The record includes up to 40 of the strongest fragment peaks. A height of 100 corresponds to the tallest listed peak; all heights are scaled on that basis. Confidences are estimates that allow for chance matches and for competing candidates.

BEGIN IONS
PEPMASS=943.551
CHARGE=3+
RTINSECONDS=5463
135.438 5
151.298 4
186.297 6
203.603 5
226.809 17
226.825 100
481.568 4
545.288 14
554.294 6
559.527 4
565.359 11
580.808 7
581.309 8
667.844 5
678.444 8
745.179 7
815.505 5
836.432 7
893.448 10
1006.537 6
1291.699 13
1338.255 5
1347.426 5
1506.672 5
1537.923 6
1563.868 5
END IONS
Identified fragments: 565.359 -> y2, 678.444 -> y3, 815.505 -> y4, 836.432 -> b5, 893.448 -> b6, 1006.537 -> b7, 1291.699 -> b10, 1537.923 -> y12
Shortlist:
- (+304.21)-ATETEGITALPGAIALLSHLNK(+304.21): 90%
Molecular formula: C114[13C]14H216N28[15N]4O38
Calculated mass: 2827.6304 Da
Cleavages seen: 7 of 21
Precursor neutral mass: 2827.631 Da
Specificity: one end was not made by the enzyme
Stretches of unproven order: A1-E5, T8-L10, P11-S18, N21-K22

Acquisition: Enzyme: trypsin. Acquisition instrument: Orbitrap Fusion Lumos.